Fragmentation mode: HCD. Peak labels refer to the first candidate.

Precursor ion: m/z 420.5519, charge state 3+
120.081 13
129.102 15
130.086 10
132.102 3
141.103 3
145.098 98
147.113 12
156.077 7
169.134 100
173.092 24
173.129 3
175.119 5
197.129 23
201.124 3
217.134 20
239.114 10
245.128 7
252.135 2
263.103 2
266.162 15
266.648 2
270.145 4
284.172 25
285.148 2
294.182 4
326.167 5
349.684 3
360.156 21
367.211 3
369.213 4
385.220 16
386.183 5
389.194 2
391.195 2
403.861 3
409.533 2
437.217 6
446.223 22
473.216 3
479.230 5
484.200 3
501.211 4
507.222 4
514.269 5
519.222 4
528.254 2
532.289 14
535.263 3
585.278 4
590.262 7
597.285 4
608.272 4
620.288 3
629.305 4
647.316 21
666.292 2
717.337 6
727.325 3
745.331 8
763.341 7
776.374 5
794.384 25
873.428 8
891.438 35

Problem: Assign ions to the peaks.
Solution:
mz,ion
147.113,y_1
284.172,y_2
385.220,y_3
532.289,y_4
266.648,y_4^2
647.316,y_5
794.384,y_6
891.438,y_7
446.223,y_7^2
173.092,b_2
270.145,b_3
369.213,b_4
129.102,y_1-H2O
130.086,y_1-NH3
266.162,y_2-H2O
367.211,y_3-H2O
629.305,y_5-H2O
776.374,y_6-H2O
873.428,y_7-H2O
437.217,y_7-H2O^2
252.135,b_3-H2O
145.098,a_2
169.134,PV-CO internal
197.129,PV internal
217.134,PF-CO internal
239.114,TH internal
245.128,PF internal
263.103,FD internal
294.182,PVP internal
360.156,PFD internal
386.183,FTH internal
501.211,DFTH internal
507.222,PFDF internal
608.272,PFDFT internal
745.331,PFDFTH internal
120.081,immonium F

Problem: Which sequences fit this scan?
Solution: TAPVPFDFTHK
Estimated confidence: 99%

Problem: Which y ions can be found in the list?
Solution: y1, y2, y3, y4, y5, y6 and y7.